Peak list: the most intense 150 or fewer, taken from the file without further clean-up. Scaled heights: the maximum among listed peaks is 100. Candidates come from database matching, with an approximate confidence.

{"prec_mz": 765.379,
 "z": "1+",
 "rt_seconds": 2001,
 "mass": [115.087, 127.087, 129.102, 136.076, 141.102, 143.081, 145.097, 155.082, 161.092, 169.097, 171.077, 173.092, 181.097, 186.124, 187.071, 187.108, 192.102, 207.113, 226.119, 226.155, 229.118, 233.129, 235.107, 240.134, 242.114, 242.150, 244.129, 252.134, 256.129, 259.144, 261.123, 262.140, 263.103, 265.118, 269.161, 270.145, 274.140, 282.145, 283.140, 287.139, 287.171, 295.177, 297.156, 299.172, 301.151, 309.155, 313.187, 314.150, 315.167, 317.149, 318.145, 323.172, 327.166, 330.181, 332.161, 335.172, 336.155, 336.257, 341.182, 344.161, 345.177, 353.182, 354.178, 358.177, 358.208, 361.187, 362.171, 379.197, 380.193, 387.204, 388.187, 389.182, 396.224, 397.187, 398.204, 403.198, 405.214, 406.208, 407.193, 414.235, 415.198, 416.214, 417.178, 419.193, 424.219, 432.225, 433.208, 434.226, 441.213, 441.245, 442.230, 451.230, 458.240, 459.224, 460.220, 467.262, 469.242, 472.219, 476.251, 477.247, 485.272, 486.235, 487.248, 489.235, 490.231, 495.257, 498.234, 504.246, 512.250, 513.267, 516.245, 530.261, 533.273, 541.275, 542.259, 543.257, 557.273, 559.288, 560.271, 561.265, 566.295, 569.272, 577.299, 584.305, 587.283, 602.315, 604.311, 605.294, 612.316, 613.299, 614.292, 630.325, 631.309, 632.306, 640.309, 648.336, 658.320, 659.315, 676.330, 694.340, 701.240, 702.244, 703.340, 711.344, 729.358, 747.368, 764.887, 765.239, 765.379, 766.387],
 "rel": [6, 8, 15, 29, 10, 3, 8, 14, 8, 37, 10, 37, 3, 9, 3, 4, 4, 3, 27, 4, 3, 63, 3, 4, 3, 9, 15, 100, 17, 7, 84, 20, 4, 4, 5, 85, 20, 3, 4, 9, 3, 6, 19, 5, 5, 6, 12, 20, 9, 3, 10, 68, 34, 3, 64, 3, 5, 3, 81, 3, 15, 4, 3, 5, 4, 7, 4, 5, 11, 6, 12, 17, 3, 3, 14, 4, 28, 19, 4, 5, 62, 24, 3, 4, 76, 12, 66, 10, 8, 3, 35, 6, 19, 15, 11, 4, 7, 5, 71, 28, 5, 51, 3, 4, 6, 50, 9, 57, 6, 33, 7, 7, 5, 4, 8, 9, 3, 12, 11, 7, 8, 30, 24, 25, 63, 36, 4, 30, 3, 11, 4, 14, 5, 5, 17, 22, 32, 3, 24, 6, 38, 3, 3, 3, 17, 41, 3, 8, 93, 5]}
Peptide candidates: {"YPATATAA": "99%"}
Explained intensity: 56%; Bond coverage: 7 of 7; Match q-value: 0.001; From protein: AT-rich interactive domain-containing protein 1A (ARID1A, O14497); Protein's organism: Homo sapiens; Residues whose order the peaks leave open: none
Assignments: internal-PAT-H2O at 252.134, precursor at 765.379, internal-PAT at 270.145, b2 at 261.123, internal-PATA at 341.182, a5 at 476.251, b4 at 433.208, b3 at 332.161, a2 at 233.129, b6-H2O at 587.283, b4-H2O at 415.198, b5 at 504.246, b5-H2O at 486.235, precursor-H2O at 747.368, y7 at 602.315, internal-PATAT at 442.230, internal-PATATA at 513.267, b7-H2O at 658.320, b6 at 605.294, Imm-Y at 136.076, a4 at 405.214, y7-H2O at 584.305, a6 at 577.299, b7 at 676.330, y5-H2O at 416.214, a7 at 648.336, y3 at 262.140, internal-TAT at 274.140, internal-TAT-H2O at 256.129, internal-ATAT at 345.177, y3-H2O at 244.129, y5 at 434.226, y4-H2O at 315.167, y2 at 161.092, precursor 13C at 766.387, y2-H2O at 143.081, y6-H2O at 487.248

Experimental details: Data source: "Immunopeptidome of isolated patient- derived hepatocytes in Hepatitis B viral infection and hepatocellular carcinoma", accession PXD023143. The sample was prepared from Homo sapiens. Sample conditions: extract: HLA-I bound peptides (immunoprecipitation). Digestion enzyme: none used. The measurements used Orbitrap Fusion Lumos as the mass spectrometer and HCD for fragmentation.